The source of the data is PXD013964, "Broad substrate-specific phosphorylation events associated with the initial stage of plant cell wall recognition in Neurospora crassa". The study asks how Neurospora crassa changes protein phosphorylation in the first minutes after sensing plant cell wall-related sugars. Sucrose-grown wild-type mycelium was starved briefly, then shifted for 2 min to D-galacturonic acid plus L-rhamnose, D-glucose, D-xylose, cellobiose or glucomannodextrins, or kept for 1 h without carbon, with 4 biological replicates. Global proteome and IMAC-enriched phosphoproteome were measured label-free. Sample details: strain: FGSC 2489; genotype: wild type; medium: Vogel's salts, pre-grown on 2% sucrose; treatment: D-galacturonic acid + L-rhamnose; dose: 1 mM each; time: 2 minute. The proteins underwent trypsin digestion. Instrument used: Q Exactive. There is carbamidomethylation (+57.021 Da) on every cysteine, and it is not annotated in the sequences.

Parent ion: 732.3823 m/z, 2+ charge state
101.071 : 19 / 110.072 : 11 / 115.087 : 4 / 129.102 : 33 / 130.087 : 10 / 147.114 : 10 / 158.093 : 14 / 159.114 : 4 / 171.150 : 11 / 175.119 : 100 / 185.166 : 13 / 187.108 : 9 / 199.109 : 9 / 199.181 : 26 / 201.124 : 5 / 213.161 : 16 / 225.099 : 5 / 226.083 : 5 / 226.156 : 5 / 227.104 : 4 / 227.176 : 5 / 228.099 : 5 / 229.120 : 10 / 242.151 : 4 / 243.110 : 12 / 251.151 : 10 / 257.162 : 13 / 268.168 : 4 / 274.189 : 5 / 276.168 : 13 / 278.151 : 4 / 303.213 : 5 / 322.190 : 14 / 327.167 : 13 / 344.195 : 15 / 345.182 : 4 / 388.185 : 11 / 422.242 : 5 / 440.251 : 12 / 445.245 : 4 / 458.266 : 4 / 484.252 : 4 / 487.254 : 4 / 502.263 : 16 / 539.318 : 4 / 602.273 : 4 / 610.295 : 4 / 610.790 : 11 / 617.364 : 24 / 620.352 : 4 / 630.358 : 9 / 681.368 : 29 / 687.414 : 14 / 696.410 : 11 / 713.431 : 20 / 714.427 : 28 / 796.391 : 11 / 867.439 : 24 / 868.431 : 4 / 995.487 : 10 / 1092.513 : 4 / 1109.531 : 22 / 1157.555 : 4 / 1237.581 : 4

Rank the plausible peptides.
LLQNQADNYTKR, very high, 99%

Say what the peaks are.
Imm-Q = 101.071, y1-NH3 = 158.093, y1 = 175.119, a2 = 199.181, b2 = 227.176, y2 = 303.213, internal LQNQ = 484.252, y10-H2O^2 = 610.295, y10-NH3^2 = 610.790, y5 = 681.368, y6 = 796.391, y7 = 867.439, y8 = 995.487, y9-NH3 = 1092.513, y9 = 1109.531, y10 = 1237.581

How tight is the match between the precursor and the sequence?
Calc. m/z 732.3837, error -1.9 ppm.

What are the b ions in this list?
b2.